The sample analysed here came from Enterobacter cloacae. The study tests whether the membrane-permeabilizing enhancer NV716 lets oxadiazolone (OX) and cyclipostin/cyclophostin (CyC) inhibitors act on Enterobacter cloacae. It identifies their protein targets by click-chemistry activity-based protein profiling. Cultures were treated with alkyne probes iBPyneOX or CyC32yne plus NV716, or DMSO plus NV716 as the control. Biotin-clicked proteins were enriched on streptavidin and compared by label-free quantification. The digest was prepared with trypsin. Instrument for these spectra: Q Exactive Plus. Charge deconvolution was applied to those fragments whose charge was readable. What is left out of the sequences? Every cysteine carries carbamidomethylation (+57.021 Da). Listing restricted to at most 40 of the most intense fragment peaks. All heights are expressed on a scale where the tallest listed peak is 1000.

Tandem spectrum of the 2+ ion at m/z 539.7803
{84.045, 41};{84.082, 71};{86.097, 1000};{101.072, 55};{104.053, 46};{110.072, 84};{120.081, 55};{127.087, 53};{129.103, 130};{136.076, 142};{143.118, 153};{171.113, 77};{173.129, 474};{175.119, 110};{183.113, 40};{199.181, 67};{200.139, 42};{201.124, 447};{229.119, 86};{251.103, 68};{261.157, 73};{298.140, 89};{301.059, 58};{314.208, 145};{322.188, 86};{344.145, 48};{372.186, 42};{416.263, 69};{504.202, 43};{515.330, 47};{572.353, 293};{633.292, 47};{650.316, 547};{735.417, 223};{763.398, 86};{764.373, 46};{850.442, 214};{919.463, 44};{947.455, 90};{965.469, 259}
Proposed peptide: LS(fo)DYGVQLR (85%)
Modifications: formylation on S2
Share of listed intensity explained: 54%
Bonds covered: 7 of 8
Protein's organism: Enterobacter cloacae
Assignments:
86.097 immonium L/I
201.124 a2
572.353 y5
965.469 y8
735.417 y6
850.442 y7
136.076 immonium Y
175.119 y1
947.455 y8-H2O
229.119 b2
416.263 y3
101.072 immonium Q
344.145 b3
515.330 y4
84.045 immonium Q-NH3